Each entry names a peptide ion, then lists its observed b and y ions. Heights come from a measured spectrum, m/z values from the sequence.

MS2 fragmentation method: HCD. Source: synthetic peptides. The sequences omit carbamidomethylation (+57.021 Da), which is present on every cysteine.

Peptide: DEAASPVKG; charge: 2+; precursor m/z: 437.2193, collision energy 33
{200.631, 3}[y4^2+] {204.134, 89}[y2] {244.147, 2}[y5^2+] {245.077, 100}[b2] {279.666, 1}[y6^2+] {303.203, 9}[y3]
{316.114, 18}[b3] {387.151, 2}[b4] {400.255, 57}[y4] {474.183, 1}[b5] {487.287, 28}[y5] {558.325, 14}[y6]
{629.362, 34}[y7] {758.404, 4}[y8]

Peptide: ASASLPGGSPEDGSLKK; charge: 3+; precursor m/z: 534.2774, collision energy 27
{147.113, 1}[y1] {159.076, 6}[b2] {230.114, 1}[b3] {266.676, 1}[y5^2+] {275.208, 1}[y2] {317.146, 2}[b4]
{324.190, 1}[y6^2+] {388.292, 1}[y3] {430.230, 2}[b5] {437.237, 3}[y8^2+] {475.324, 1}[y4] {480.753, 1}[y9^2+]
{509.264, 1}[y10^2+] {527.282, 1}[b6] {532.345, 3}[y5] {537.775, 2}[y11^2+] {584.304, 1}[b7] {586.301, 100}[y12^2+]
{641.325, 1}[b8] {642.843, 8}[y13^2+] {647.372, 1}[y6] {686.359, 8}[y14^2+] {721.878, 12}[y15^2+] {728.357, 1}[b9]
{765.394, 3}[y16^2+] {776.415, 1}[y7] {873.468, 4}[y8] {960.500, 1}[y9] {1017.521, 1}[y10] {1074.543, 2}[y11]
{1171.595, 3}[y12]

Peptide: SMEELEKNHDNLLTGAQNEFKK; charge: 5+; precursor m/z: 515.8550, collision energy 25
{147.113, 9}[y1] {219.080, 17}[b2] {275.208, 2}[y2] {333.184, 2}[y5^2+] {341.514, 6}[y9^3+] {397.214, 3}[y6^2+]
{422.276, 5}[y3] {432.732, 6}[y7^2+] {443.191, 8}[b11^3+] {461.243, 25}[y8^2+] {477.165, 3}[b4] {480.886, 3}[b12^3+]
{511.767, 100}[y9^2+] {551.319, 5}[y4] {568.309, 21}[y10^2+] {607.261, 2}[b10^2+] {624.851, 6}[y11^2+] {664.283, 17}[b11^2+]
{681.872, 6}[y12^2+] {700.367, 10}[y18^3+] {720.825, 39}[b12^2+] {743.382, 4}[y19^3+] {777.367, 6}[b13^2+] {786.396, 2}[y20^3+]
{856.401, 5}[b15^2+]

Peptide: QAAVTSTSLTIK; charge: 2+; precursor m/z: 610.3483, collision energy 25
{147.113, 5}[y1] {200.103, 22}[b2] {260.197, 4}[y2] {271.140, 21}[b3] {361.245, 5}[y3] {370.208, 11}[b4]
{425.748, 2}[y8^2+] {471.256, 2}[b5] {474.329, 2}[y4] {475.282, 3}[y9^2+] {510.800, 1}[y10^2+] {558.288, 1}[b6]
{561.361, 6}[y5] {662.408, 10}[y6] {749.440, 37}[y7] {850.488, 100}[y8] {949.556, 22}[y9] {1020.594, 33}[y10]
{1073.584, 1}[b11] {1091.631, 4}[y11]

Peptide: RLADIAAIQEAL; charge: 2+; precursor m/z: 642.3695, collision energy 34
{132.102, 17}[y1] {203.139, 15}[y2] {270.192, 1}[b2] {320.692, 8}[b6^2+] {332.182, 2}[y3] {341.230, 1}[b3]
{356.211, 19}[b7^2+] {412.753, 12}[b8^2+] {456.257, 13}[b4] {460.240, 2}[y4] {476.782, 2}[b9^2+] {541.304, 11}[b10^2+]
{569.341, 8}[b5] {640.378, 28}[b6] {711.415, 100}[b7] {824.499, 53}[b8] {952.557, 22}[b9] {1081.600, 14}[b10]
{1152.637, 3}[b11]

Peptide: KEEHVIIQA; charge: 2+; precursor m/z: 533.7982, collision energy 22
{218.114, 27}[y2] {258.145, 1}[b2] {312.161, 1}[b5^2+] {331.198, 15}[y3] {368.703, 5}[b6^2+] {387.187, 1}[b3]
{425.245, 12}[b7^2+] {444.282, 5}[y4] {489.274, 100}[b8^2+] {524.246, 4}[b4] {543.350, 1}[y5] {623.315, 14}[b5]
{680.409, 1}[y6] {736.399, 27}[b6] {809.452, 1}[y7] {849.483, 43}[b7] {938.494, 2}[y8] {977.541, 1}[b8]

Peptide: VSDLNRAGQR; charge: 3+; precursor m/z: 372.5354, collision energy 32
{175.119, 25}[y1] {187.108, 4}[b2] {351.194, 4}[y6^2+] {360.199, 8}[y3] {407.736, 67}[y7^2+] {431.236, 15}[y4]
{465.249, 24}[y8^2+] {508.765, 100}[y9^2+] {685.363, 6}[b6]

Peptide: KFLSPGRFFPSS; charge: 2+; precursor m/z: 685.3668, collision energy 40
{193.082, 5}[y2] {276.171, 16}[b2] {290.135, 39}[y3] {389.255, 11}[b3] {437.203, 9}[y4] {476.287, 8}[b4]
{491.243, 2}[y9^2+] {630.361, 6}[b6] {740.373, 3}[y6] {786.462, 3}[b7] {797.394, 8}[y7] {894.447, 100}[y8]
{933.531, 2}[b8] {981.479, 79}[y9] {1080.599, 4}[b9] {1094.563, 86}[y10] {1241.631, 46}[y11]

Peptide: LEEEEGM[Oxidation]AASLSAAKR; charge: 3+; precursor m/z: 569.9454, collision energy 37
{175.119, 27}[y1] {223.148, 1}[y4^2+] {243.134, 48}[b2] {266.664, 4}[y5^2+] {303.214, 5}[y2] {323.206, 2}[y6^2+]
{366.722, 7}[y7^2+] {372.177, 6}[b3] {374.251, 12}[y3] {402.240, 8}[y8^2+] {437.759, 8}[y9^2+] {445.288, 18}[y4]
{501.219, 3}[b4] {511.277, 4}[y10^2+] {532.320, 64}[y5] {539.787, 11}[y11^2+] {604.309, 7}[y12^2+] {630.262, 1}[b5]
{645.404, 34}[y6] {668.830, 3}[y13^2+] {687.283, 8}[b6] {732.436, 100}[y7] {797.872, 3}[y15^2+] {803.473, 59}[y8]
{834.319, 4}[b7] {874.510, 55}[y9] {905.356, 3}[b8] {1021.546, 4}[y10] {1078.567, 10}[y11] {1207.610, 3}[y12]

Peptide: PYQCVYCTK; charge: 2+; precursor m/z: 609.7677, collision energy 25
{147.113, 7}[y1] {248.160, 12}[y2] {261.123, 56}[b2] {389.182, 39}[b3] {408.191, 22}[y3] {479.710, 14}[y7^2+]
{549.213, 12}[b4] {561.241, 18}[y8^2+] {571.254, 37}[y4] {648.281, 12}[b5] {670.323, 21}[y5] {811.344, 8}[b6]
{830.354, 71}[y6] {958.412, 100}[y7] {971.375, 3}[b7] {1072.423, 2}[b8] {1121.475, 48}[y8]

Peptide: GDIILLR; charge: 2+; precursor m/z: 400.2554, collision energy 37
{173.056, 9}[b2] {175.119, 61}[y1] {257.689, 1}[y4^2+] {286.140, 9}[b3] {288.203, 20}[y2] {399.224, 1}[b4]
{401.287, 88}[y3] {514.371, 100}[y4] {627.455, 16}[y5]

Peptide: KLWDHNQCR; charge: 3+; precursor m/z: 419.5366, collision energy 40
{175.119, 100}[y1] {242.186, 5}[b2] {335.150, 27}[y2] {357.659, 54}[y5^2+] {415.172, 24}[y6^2+] {428.266, 3}[b3]
{463.208, 47}[y3] {508.212, 9}[y7^2+] {543.293, 8}[b4] {564.754, 5}[y8^2+] {577.251, 96}[y4] {714.310, 55}[y5]
{829.337, 47}[y6] {1015.416, 7}[y7]

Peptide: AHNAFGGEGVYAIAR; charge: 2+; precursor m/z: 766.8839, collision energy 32
{175.119, 11}[y1] {209.103, 100}[b2] {246.156, 8}[y2] {323.146, 42}[b3] {359.240, 7}[y3] {394.183, 24}[b4]
{430.277, 2}[y4] {541.252, 8}[b5] {593.341, 6}[y5] {731.365, 12}[y14^2+] {749.430, 15}[y7] {841.359, 3}[b9]
{878.473, 6}[y8] {935.495, 15}[y9] {992.516, 53}[y10] {1139.584, 50}[y11] {1210.621, 34}[y12] {1324.664, 64}[y13]

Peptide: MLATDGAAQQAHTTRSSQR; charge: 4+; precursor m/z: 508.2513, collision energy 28
{175.119, 3}[y1] {245.132, 41}[b2] {316.169, 11}[b3] {317.175, 1}[y5^2+] {367.699, 1}[y6^2+] {418.223, 7}[y7^2+]
{457.568, 10}[y12^3+] {481.247, 6}[y13^3+] {486.752, 15}[y8^2+] {500.254, 31}[y14^3+] {522.271, 22}[y9^2+] {538.596, 39}[y15^3+]
{572.279, 60}[y16^3+] {586.300, 37}[y10^2+] {595.958, 87}[y17^3+] {633.652, 12}[y18^3+] {650.329, 50}[y11^2+] {685.848, 86}[y12^2+]
{721.366, 18}[y13^2+] {749.877, 71}[y14^2+] {807.391, 100}[y15^2+] {857.914, 29}[y16^2+] {893.433, 7}[y17^2+]